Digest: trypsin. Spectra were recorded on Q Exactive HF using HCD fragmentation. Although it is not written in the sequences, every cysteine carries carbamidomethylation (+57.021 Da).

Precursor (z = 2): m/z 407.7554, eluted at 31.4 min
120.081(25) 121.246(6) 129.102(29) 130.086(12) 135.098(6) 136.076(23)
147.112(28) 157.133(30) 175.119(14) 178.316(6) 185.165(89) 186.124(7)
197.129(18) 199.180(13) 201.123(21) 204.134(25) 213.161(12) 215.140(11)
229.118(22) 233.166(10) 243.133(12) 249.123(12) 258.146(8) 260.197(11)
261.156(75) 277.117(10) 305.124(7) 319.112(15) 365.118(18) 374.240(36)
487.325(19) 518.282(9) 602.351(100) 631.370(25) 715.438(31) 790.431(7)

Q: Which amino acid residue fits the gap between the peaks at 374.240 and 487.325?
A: A gap of 113.085 fits leucine or isoleucine (L/I), residue mass 113.084.

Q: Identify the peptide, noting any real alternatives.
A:
  VIDLLGGK - confident

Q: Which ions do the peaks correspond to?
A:
147.112 → y1
204.134 → y2
261.156 → y3
374.240 → y4
487.325 → y5
602.351 → y6
715.438 → y7
213.161 → b2
129.102 → y1-H2O
130.086 → y1-NH3
186.124 → y2-H2O
185.165 → a2
201.123 → ID-CO internal
229.118 → ID internal

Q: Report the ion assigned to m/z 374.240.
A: What appears at m/z 374.240 is y4, namely the last 4 residues (LGGK), charge 1+.

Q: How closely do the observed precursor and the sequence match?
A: That is an error of +0.3 ppm, since the calculated m/z is 407.7553.